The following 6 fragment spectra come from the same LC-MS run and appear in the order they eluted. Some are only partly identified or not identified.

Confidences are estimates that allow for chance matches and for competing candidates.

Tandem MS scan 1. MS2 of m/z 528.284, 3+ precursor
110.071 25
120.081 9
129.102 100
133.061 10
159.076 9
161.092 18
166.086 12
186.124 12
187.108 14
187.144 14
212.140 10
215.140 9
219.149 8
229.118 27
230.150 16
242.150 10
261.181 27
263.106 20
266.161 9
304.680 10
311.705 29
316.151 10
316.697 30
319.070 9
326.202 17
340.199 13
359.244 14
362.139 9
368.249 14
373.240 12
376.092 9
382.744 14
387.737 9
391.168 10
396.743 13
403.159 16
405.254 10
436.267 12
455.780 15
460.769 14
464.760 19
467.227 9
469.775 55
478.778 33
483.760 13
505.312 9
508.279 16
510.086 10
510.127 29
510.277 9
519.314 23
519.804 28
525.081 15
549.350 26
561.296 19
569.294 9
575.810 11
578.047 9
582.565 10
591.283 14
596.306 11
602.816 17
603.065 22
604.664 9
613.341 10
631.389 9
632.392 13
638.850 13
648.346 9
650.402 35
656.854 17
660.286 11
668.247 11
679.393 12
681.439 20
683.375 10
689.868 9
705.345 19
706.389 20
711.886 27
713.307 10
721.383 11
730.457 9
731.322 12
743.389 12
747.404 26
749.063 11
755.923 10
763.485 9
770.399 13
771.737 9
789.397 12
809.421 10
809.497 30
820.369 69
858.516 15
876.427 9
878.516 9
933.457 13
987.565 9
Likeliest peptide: HKAVLTIDEKGTEAA
Match probability: 95%
Alternative assignments: none in contention
Monoisotopic mass: 1581.8362 Da
Protein match: Alpha-1-antitrypsin (SERPINA1, P01009)
Location: 358-372
Observed mass: 1581.830 Da
Peaks accounted for:
161.092: y2
705.345: y7
820.369: y8
933.457: y9
467.227: y9^2
266.161: b2
436.267: b4
549.350: b5
650.402: b6
763.485: b7
878.516: b8
711.886: b13^2
747.404: b14^2
632.392: b6-H2O
316.697: b6-H2O^2
373.240: b7-H2O^2
638.850: b12-NH3^2
110.071: H immonium

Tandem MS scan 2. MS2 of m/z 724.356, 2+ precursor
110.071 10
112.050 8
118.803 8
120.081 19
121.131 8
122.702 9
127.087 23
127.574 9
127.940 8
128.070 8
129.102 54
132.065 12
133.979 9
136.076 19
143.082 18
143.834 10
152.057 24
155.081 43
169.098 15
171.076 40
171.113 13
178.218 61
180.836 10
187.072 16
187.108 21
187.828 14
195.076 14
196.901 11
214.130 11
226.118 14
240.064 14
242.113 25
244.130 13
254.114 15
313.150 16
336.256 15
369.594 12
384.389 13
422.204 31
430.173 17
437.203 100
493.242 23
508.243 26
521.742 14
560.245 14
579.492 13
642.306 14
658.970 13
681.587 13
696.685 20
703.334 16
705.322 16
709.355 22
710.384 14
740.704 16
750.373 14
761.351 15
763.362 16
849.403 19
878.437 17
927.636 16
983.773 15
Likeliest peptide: unassigned
Observed mass: 1446.697 Da

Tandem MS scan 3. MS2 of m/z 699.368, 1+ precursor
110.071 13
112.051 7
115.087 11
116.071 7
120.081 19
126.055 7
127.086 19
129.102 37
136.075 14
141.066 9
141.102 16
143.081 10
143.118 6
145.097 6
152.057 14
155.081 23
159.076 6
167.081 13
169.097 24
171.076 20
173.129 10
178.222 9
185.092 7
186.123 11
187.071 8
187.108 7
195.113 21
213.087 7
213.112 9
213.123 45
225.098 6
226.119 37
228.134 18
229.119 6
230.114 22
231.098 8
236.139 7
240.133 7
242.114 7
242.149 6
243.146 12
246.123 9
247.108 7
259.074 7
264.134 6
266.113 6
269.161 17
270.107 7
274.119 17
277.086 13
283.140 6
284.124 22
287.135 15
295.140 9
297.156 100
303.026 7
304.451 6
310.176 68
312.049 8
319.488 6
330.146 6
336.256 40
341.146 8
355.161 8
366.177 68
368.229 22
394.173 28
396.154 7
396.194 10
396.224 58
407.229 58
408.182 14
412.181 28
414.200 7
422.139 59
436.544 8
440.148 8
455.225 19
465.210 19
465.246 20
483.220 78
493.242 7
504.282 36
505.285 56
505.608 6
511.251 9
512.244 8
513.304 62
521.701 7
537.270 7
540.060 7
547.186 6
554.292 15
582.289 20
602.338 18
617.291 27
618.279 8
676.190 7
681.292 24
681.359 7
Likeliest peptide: DAPAGAVV
Match probability: 85%
Alternative assignments: none in contention
Monoisotopic mass: 698.3599 Da
Protein match: D site-binding protein (DBP, Q10586)
Location: 75-82
Observed mass: 698.361 Da
Peaks accounted for:
513.304: y6
187.071: b2
284.124: b3
355.161: b4
412.181: b5
483.220: b6
582.289: b7
394.173: b5-H2O
465.210: b6-H2O
159.076: a2
455.225: a6
554.292: a7
681.359: parent-H2O

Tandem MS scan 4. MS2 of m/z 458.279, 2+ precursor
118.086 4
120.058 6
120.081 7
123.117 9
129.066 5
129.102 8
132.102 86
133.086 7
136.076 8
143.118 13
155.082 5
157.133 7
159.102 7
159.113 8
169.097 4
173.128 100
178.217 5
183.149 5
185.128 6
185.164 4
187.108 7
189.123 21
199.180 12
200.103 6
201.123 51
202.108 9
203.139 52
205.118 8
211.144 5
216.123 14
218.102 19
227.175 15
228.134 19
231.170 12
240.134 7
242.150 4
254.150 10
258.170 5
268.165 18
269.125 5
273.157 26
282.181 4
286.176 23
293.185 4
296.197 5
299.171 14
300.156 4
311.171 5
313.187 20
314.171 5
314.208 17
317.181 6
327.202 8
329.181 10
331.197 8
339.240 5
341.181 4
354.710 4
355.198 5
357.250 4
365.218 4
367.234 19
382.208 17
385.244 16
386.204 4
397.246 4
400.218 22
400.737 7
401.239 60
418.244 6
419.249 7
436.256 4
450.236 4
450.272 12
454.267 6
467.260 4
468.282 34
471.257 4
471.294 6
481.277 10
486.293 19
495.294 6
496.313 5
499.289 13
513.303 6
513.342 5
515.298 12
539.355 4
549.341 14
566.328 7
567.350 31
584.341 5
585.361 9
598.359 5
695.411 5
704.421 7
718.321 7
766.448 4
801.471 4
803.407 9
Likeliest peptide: TVLATVQAL
Match probability: 98%
Alternative assignments: none in contention
Monoisotopic mass: 914.5437 Da
Protein match: Dolichyl-diphosphooligosaccharide--protein glycosyltransferase subunit 2 (RPN2, P04844)
Location: 157-165
Observed mass: 914.543 Da
Peaks accounted for:
132.102: y1
203.139: y2
331.197: y3
201.123: b2
314.208: b3
385.244: b4
486.293: b5
585.361: b6
185.128: y2-H2O
313.187: y3-H2O
314.171: y3-NH3
513.303: y5-H2O
584.341: y6-H2O
296.197: b3-H2O
367.234: b4-H2O
468.282: b5-H2O
567.350: b6-H2O
695.411: b7-H2O
766.448: b8-H2O
173.128: a2
357.250: a4
268.165: LAT-H2O internal
286.176: LAT internal
299.171: VQA internal
311.171: TVQ-H2O internal
329.181: TVQ internal
400.218: ATVQ internal

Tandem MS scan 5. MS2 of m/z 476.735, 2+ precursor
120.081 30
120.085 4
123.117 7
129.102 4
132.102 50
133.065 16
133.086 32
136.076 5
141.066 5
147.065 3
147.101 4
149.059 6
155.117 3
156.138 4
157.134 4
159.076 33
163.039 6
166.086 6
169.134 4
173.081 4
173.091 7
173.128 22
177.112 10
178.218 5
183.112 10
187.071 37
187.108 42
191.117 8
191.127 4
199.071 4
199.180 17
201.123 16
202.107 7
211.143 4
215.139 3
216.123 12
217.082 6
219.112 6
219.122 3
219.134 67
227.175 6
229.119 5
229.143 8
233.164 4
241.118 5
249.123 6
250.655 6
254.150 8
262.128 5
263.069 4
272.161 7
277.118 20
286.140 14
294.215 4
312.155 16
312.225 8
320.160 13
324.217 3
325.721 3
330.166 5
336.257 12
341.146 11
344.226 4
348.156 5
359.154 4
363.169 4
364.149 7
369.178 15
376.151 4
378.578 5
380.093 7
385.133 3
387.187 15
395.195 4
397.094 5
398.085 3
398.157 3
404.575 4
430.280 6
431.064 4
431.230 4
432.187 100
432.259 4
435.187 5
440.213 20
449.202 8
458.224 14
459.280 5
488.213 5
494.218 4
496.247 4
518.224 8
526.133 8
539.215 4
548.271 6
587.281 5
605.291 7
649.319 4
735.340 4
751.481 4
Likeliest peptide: DAVTAFESI
Match probability: 98%
Alternative assignments: none in contention
Monoisotopic mass: 951.4549 Da
Observed mass: 951.455 Da
Peaks accounted for:
132.102: y1
219.134: y2
187.071: b2
286.140: b3
387.187: b4
458.224: b5
605.291: b6
201.123: y2-H2O
330.166: y3-H2O
548.271: y5-H2O
649.319: y6-H2O
369.178: b4-H2O
440.213: b5-H2O
587.281: b6-H2O
159.076: a2
254.150: AVT-H2O internal
272.161: AVT internal
320.160: TAF internal
348.156: AFE internal
364.149: FES internal
435.187: AFES internal
449.202: TAFE internal
120.081: F immonium

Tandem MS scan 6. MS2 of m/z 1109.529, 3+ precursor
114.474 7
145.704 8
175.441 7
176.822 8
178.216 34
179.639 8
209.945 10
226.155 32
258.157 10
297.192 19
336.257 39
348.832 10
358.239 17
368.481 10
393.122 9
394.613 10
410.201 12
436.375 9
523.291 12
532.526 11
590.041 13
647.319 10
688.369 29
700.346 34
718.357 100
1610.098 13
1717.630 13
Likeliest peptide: unassigned
Observed mass: 3325.565 Da

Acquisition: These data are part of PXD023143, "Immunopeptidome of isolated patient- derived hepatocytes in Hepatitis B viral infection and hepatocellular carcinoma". Sample source (organism): Homo sapiens. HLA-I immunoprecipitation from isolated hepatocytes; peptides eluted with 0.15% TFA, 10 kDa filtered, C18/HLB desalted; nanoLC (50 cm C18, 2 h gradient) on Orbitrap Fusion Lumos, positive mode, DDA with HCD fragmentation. Sample conditions: extract: HLA-I bound peptides (immunoprecipitation). No protease was added before measurement. The peptide ions were fragmented by HCD; the mass spectrometer was Orbitrap Fusion Lumos.